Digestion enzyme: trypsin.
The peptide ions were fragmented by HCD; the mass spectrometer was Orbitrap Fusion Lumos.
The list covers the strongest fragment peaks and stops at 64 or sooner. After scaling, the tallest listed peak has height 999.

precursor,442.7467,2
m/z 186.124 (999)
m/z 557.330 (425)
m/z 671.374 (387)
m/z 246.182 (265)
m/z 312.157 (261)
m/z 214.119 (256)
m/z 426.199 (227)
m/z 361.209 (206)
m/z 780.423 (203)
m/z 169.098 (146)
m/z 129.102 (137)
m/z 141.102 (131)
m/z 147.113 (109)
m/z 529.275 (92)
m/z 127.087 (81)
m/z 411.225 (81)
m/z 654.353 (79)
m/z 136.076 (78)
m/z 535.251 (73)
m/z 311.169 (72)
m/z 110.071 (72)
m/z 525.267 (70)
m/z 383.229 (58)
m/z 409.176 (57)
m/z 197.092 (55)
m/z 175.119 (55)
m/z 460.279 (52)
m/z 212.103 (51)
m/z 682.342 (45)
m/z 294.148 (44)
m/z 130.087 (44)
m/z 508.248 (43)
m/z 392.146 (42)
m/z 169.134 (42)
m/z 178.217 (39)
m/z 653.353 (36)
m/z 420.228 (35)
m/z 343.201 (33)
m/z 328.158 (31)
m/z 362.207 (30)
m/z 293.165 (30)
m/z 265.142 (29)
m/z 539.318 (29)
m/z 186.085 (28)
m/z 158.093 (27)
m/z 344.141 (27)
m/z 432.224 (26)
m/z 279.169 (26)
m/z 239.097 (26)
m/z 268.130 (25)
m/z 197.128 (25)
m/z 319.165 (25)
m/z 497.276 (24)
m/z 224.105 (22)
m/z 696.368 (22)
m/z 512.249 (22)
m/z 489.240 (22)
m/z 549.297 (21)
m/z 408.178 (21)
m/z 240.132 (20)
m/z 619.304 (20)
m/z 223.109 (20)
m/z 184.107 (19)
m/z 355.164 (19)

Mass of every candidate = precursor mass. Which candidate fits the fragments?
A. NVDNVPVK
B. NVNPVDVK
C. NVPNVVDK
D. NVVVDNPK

Answer: B
Ion matches (b and y): 4 for A, 9 for B, 6 for C and 3 for D.

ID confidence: almost certain
Peaks accounted for:
  129.10 y1-H2O+
  130.09 y1-NH3+
  147.11 y1+
  169.13 internal-PV-CO
  184.11 internal-NP-CO
  186.12 a2+
  197.09 b2-NH3+
  197.13 internal-PV
  212.10 internal-NP
  214.12 b2+
  246.18 y2+
  279.17 y5++
  312.16 internal-PVD
  328.16 b3+
  343.20 y3-H2O+
  361.21 y3+
  411.23 internal-PVDV
  426.20 internal-NPVD
  460.28 y4+
  539.32 y5-H2O+
  557.33 y5+
  654.35 y6-NH3+
  671.37 y6+